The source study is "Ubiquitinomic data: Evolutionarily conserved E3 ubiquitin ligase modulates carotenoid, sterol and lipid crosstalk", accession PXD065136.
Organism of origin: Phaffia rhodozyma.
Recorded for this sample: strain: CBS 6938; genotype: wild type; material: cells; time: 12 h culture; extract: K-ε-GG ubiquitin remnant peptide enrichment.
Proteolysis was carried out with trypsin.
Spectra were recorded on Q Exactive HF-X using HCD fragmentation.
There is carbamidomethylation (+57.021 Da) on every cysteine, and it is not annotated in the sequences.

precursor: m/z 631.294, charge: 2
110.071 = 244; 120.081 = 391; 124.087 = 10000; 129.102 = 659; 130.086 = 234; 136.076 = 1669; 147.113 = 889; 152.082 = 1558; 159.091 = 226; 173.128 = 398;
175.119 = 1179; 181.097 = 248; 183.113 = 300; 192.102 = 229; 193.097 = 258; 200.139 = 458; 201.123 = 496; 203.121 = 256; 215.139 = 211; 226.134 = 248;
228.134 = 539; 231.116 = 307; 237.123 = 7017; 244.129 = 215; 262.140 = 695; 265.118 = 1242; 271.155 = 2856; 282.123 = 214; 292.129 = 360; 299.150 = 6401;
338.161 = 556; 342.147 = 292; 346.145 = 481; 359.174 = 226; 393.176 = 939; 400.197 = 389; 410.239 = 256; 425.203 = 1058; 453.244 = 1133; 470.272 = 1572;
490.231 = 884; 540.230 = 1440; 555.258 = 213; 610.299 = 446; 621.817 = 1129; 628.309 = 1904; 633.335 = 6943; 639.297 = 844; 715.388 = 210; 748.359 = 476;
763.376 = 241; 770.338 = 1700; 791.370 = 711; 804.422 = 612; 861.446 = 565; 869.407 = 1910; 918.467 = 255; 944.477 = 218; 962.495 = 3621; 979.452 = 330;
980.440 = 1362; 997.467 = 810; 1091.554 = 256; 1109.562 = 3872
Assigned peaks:
  147.11 y1
  262.14 y2
  425.20 y3
  540.23 y4
  639.30 y5
  770.34 y6
  869.41 y7
  997.47 y8
  265.12 b2
  393.18 b3
  129.10 y1-H2O
  130.09 y1-NH3
  244.13 y2-H2O
  979.45 y8-H2O
  980.44 y8-NH3
  490.23 y8-H2O 2+
  237.12 a2
  346.15 int. MVD
  359.17 int. QVM
  136.08 imm(Y)
Peptide matches:
1) TYQVMVDYDK (confident)
Mods: none | Theoretical neutral mass: 1260.5696 Da | Intensity explained: 32% | Bonds covered: 8 of 9 | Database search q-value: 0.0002 | Source protein: 4-aminobutyrate aminotransferase (A0A0F7STH8) | Position in protein: 80-89 | Neutral mass: 1260.573 Da | Stretches of unproven order: T1-Y2